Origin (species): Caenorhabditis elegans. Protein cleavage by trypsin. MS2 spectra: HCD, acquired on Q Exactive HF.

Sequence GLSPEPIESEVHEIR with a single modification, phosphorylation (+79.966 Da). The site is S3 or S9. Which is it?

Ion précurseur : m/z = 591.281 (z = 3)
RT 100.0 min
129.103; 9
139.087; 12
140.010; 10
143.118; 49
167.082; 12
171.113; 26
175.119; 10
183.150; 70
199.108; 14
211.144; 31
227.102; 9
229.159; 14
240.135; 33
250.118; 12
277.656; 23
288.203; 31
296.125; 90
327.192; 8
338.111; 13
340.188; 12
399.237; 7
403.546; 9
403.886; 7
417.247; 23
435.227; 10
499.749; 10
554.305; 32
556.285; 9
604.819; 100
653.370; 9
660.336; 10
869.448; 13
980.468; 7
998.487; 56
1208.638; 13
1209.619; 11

Site = S3; peptide = GLS(ph)PEPIESEVHEIR. Fits S3, not S9: b3 at 338.111, y10++ at 604.819 and y8 at 998.487.

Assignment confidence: 99%
Assigned peaks: 143.12 -> a2; 171.11 -> b2; 175.12 -> y1; 183.15 -> int. PI-CO; 199.11 -> int. PE-CO; 211.14 -> int. PI; 227.10 -> int. PE; 240.14 -> b3-H3PO4; 277.66 -> y4++; 288.20 -> y2; 327.19 -> y5++; 338.11 -> b3; 340.19 -> int. EPI; 399.24 -> y3-H2O; 417.25 -> y3; 435.23 -> y7++; 499.75 -> y8++; 554.31 -> y4; 556.29 -> y9++; 604.82 -> y10++; 653.37 -> y5; 660.34 -> y11-H2O++; 869.45 -> y7; 998.49 -> y8; 1208.64 -> y10